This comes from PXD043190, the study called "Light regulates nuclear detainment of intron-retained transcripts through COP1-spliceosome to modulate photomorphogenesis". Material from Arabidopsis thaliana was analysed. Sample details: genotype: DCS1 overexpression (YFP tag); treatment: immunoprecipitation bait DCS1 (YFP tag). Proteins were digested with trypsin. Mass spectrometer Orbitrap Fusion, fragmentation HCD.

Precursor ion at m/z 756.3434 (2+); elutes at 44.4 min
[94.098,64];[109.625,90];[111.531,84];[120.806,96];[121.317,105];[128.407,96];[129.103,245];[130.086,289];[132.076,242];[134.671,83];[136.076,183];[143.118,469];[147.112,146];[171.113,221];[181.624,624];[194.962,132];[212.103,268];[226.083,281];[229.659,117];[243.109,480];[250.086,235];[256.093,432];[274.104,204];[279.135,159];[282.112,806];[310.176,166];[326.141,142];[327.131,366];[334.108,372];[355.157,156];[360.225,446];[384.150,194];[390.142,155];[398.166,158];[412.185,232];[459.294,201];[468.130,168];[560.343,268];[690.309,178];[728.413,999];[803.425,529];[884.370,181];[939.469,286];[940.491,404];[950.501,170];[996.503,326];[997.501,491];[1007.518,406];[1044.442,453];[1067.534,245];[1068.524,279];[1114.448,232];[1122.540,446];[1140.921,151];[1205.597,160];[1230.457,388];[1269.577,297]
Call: NQM[+15.9949]DGFDQTVNVK
Confidence: firm
Not ruled out: n/a
Mods: oxidation on M3
Formula: C62H98N18O24S
Monoisotopic mass: 1510.6722 Da
Precursor error: +0.0 ppm
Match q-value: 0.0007
Precursor neutral mass: 1510.672 Da
Termini: one end was not made by the enzyme
Marked peaks: 129.103 -> y(1)-18 | 130.086 -> y(1)-17 | 147.112 -> y(1) | 226.083 -> b(2)-17 | 243.109 -> b(2) | 360.225 -> y(3) | 390.142 -> b(3) | 459.294 -> y(4) | 560.343 -> y(5) | 690.309 -> y(12)-18^2+ | 803.425 -> y(7) | 950.501 -> y(8) | 1007.518 -> y(9) | 1122.540 -> y(10) | 1269.577 -> y(11)